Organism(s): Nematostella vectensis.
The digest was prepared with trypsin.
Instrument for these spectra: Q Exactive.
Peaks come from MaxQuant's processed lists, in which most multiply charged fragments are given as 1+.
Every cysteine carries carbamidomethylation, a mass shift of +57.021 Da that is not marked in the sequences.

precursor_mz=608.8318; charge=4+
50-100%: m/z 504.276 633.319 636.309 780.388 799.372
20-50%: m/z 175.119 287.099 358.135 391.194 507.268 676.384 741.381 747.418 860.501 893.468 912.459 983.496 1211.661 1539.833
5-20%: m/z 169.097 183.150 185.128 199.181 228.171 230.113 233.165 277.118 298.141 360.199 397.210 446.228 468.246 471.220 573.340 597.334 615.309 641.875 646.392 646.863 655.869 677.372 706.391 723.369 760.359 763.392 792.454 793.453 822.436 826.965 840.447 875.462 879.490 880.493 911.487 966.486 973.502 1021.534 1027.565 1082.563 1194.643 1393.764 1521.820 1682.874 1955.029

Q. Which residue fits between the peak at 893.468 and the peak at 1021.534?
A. The interval measures 128.066 and matches glutamine (Q), residue mass 128.059.

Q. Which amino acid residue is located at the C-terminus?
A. That is arginine (R).

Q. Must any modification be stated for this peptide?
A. No, none.

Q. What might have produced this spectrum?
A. KVPDKLLDSNTVTQLFELSER
ID confidence: 0.99

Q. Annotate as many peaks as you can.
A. 780.388 = y6 | 633.319 = y5 | 504.276 = y4 | 893.468 = y7 | 391.194 = y3 | 1539.833 = b14 | 1211.661 = b11 | 175.119 = y1 | 228.171 = b2 | 655.869 = b12 2+ | 1393.764 = b13-H2O | 597.334 = b11-H2O 2+ | 1194.643 = b11-NH3 | 1521.820 = b14-H2O | 615.309 = y5-H2O | 646.863 = b12-H2O 2+ | 1021.534 = y8 | 706.391 = b13 2+ | 826.965 = b15 2+ | 875.462 = y7-H2O

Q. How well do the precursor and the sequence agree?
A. Compared with the calculated m/z (608.8312), the error amounts to +0.9 ppm.